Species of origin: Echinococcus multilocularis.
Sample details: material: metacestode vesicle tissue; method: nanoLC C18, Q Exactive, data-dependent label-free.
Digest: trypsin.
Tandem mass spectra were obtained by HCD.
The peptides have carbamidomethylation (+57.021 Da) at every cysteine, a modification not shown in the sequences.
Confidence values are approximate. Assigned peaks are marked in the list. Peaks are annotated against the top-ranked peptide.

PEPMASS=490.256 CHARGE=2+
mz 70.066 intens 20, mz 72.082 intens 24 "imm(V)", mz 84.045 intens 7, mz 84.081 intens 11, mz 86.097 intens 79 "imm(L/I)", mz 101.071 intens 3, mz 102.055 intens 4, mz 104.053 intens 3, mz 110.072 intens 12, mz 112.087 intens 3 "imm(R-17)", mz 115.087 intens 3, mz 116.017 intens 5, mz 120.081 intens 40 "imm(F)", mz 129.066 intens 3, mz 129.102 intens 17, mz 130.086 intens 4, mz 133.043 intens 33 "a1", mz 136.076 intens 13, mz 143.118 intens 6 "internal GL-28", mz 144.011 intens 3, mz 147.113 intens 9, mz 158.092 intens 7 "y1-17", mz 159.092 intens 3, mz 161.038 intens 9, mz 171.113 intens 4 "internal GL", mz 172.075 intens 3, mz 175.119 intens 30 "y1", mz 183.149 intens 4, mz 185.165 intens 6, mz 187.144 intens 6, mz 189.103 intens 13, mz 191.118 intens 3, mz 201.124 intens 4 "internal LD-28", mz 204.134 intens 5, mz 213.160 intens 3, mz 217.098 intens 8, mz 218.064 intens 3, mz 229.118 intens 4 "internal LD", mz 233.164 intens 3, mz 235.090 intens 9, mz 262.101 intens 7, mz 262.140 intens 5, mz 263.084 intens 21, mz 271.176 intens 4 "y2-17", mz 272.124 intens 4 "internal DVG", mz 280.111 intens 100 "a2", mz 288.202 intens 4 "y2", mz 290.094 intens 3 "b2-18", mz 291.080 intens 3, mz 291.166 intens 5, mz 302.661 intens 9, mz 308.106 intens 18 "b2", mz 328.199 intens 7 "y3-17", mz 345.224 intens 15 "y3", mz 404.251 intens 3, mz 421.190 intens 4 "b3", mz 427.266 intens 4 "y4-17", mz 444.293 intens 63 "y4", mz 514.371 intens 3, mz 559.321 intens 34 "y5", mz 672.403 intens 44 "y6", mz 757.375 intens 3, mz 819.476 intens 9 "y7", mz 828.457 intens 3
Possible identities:
1) CFLDVGLR: 99%
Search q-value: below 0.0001 | Protein match: Large ribosomal subunit protein uL18 (EmuJ_000217700, A0A087W1E5)